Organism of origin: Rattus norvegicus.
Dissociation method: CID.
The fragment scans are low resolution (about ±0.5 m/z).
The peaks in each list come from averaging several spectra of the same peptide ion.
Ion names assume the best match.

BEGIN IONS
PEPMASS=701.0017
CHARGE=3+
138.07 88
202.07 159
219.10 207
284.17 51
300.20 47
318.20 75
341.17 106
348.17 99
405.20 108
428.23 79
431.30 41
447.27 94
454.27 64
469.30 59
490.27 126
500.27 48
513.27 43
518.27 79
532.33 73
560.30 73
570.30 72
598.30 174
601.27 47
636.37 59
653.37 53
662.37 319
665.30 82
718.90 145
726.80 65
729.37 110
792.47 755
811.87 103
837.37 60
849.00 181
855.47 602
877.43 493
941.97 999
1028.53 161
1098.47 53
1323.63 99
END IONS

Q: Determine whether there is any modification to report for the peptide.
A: Yes. Mods: oxidation on M2.

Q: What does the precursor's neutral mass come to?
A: (m/z − 1.00728) × 3 = 2099.983 Da.

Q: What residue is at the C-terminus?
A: Leucine or isoleucine, written L/I.

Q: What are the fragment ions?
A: 513.27 is y4, 570.30 is y5 +G, 855.47 is y8 +PST, 428.23 is y8²⁺, 1098.47 is y11 +GAD, 598.30 is y12²⁺ +P, 1323.63 is y13 +K, 662.37 is y13²⁺, 718.90 is y14²⁺ +I, 792.47 is y15²⁺ +F, 849.00 is y16²⁺ +I, 877.43 is y17²⁺ +G, 941.97 is y18²⁺ +E, 219.10 is b2 +AM(+15.99), 348.17 is b3 +E, 405.20 is b4 +G, 518.27 is b5 +I, 665.30 is b6 +F, 837.37 is y8-H2O, 202.07 is b2-NH3, 500.27 is b5-H2O, 490.27 is a5

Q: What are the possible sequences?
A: AM(+15.99)EGIFIKPGADPSTGHDEL [99%]

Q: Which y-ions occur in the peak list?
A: y4, y5, y8, y11, y12, y13, y14, y15, y16, y17 and y18.

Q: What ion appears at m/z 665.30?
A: What appears at m/z 665.30 is b6, namely the first 6 residues (AMEGIF), charge 1+.

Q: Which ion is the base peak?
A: At m/z 941.97: y18²⁺, corresponding to the last 18 residues (EGIFIKPGADPSTGHDEL), charge 2+.